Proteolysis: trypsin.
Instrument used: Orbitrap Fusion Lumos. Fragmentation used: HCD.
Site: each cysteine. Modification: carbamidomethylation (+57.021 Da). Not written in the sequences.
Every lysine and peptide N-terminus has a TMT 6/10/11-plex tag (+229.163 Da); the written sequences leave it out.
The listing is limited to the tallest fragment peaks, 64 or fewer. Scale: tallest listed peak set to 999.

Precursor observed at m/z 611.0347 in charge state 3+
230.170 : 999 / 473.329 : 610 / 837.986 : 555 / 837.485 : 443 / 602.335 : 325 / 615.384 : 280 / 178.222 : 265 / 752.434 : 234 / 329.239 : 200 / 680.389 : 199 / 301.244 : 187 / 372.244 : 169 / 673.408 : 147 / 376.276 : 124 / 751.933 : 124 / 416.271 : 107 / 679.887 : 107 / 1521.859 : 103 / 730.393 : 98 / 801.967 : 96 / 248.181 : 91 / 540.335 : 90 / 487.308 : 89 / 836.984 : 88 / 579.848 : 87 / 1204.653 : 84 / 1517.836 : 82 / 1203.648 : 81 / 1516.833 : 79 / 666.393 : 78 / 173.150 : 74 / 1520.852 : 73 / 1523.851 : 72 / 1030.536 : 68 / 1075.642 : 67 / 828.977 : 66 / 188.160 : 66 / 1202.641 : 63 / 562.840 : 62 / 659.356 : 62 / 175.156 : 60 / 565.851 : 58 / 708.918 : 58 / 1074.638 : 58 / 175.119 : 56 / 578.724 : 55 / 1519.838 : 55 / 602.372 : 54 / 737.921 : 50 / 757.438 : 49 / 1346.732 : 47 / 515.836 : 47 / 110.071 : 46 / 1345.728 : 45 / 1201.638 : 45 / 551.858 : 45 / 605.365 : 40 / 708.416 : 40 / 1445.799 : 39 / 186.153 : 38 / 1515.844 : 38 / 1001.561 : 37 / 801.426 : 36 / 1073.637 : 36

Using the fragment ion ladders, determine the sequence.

Since the precursor at m/z 611.0347 has charge 3+, its neutral mass is 1830.082 Da.

y series, read from the C-terminus, beginning at water plus a proton (19.018):
y1 376.276: +357.258 = K(+229.16)
y2 473.329: +97.053 = P
y3 602.372: +129.043 = E
y4 673.408: +71.036 = A
From the final y ion to the full peptide (MH+): 1157.68 = a gap, not read here

b series, reading in from the N-terminus, initial value a proton (1.007):
b1 329.239: +328.232 = V with the terminal +229.16
b2 416.271: +87.032 = S
b3 487.308: +71.037 = A
b4 602.335: +115.027 = D
b5 659.356: +57.021 = G
b6 730.393: +71.037 = A
b7 801.426: +71.033 = A

Across the two ladders, b 801.426 to the complement of y 673.408: 357.26 = K(+229.16)

The peptide that matches is VSADGAAKAEPK, with a calculated mass of 1830.082 Da.

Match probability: 0.99
Fragment assignments:
ion	m/z
y1	376.276
y2	473.329
y3	602.372
y4	673.408
y5(2+)	515.836
y8(2+)	615.384
y10(2+)	708.416
y11(2+)	751.933
b1	329.239
b2	416.271
b3	487.308
b4	602.335
b5	659.356
b6	730.393
b7	801.426
b8(2+)	579.848
b10(2+)	679.887
a1	301.244
precursor-NH3(3+)	605.365
cleaved tag	230.170
y10(2+)+i	708.918